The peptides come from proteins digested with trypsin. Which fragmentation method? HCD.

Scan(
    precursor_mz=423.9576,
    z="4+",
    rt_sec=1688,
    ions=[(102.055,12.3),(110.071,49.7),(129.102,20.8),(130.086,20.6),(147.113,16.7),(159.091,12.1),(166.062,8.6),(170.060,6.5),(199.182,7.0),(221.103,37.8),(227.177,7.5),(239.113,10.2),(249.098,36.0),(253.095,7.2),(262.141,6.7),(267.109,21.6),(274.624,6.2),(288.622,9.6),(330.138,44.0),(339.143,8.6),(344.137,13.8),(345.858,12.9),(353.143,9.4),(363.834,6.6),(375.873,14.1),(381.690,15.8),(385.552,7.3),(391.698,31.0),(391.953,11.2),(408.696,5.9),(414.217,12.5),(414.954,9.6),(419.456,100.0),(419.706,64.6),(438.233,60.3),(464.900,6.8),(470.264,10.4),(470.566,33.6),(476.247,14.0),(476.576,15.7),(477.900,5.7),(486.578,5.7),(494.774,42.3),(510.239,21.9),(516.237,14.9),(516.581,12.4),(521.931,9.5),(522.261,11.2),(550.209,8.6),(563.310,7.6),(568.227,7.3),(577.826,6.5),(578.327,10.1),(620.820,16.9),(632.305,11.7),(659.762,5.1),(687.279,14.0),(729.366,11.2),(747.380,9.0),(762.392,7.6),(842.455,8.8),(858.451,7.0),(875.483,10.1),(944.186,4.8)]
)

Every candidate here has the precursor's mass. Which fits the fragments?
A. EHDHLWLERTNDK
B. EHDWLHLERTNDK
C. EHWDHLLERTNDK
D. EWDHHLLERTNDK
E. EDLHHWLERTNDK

C fits best. The matched b and y ions number 9 for A, 11 for B, 15 for C, 11 for D and 7 for E.

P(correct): 0.99
Fragment ions: 102.055: a1, 110.071: imm. H, 129.102: y1-H2O, 130.086: y1-NH3, 147.113: y1, 159.091: imm. W, 199.182: int LL-CO, 227.177: int LL, 239.113: a2, 249.098: b2-H2O, 253.095: int DH, 262.141: y2, 267.109: b2, 344.137: b5-H2O++, 353.143: b5++, 375.873: y9+++, 381.690: y6++, 391.698: y12++++, 391.953: y12++++ isotope, 414.217: y10+++, 419.456: parent-H2O++++, 419.706: parent-NH3++++, 438.233: y7++, 476.247: y11+++, 477.900: b11+++, 494.774: y8++, 516.237: b12+++, 521.931: y12+++, 522.261: y12+++ isotope, 550.209: b4-H2O, 563.310: y9++, 620.820: y10++